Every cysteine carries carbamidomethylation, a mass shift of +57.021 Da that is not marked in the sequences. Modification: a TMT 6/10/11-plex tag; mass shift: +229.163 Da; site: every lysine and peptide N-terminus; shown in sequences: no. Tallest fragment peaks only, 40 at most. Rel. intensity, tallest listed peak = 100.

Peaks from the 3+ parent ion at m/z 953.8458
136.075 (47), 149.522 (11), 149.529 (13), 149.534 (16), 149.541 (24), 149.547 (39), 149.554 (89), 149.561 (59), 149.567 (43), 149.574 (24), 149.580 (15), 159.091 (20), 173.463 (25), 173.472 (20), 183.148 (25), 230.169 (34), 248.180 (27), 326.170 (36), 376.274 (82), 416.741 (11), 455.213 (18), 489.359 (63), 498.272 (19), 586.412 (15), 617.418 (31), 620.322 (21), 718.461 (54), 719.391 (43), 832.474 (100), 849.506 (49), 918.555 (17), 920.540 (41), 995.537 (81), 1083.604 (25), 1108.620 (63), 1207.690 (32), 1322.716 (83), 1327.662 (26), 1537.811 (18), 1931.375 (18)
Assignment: NFEVLYLVDPIDEYAMTQLK (prob. 0.99)
Mods: only the fixed ones
Matched intensity: 65%
Cleavages seen: 15 of 19
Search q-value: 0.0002
Source protein: Heat shock protein hsp90-like protein (CTHT_0068330, G0SH15)
Position in protein: 496-515
Labelled peaks:
y(1)+	376.274
y(2)+	489.359
y(3)+	617.418
y(4)+	718.461
y(5)+	849.506
y(6)+	920.540
y(7)+	1083.604
y(9)+	1327.662
y(11)+	1537.811
b(3)+	620.322
b(4)+	719.391
b(5)+	832.474
b(6)+	995.537
b(7)+	1108.620
b(8)+	1207.690
b(9)+	1322.716
y(5)-NH3++	416.741
int(DPI)	326.170
int(PIDE)	455.213
immonium Y	136.075
whole tag	230.169

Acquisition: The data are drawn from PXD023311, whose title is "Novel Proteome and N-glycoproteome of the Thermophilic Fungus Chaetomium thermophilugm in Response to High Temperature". Taxon: Thermochaetoides thermophila. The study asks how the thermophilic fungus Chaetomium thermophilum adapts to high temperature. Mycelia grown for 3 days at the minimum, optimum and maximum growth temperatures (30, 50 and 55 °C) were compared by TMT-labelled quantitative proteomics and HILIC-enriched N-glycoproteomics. The protein sample was treated with trypsin for digestion. Acquisition details: instrument Q Exactive Plus, fragmentation HCD.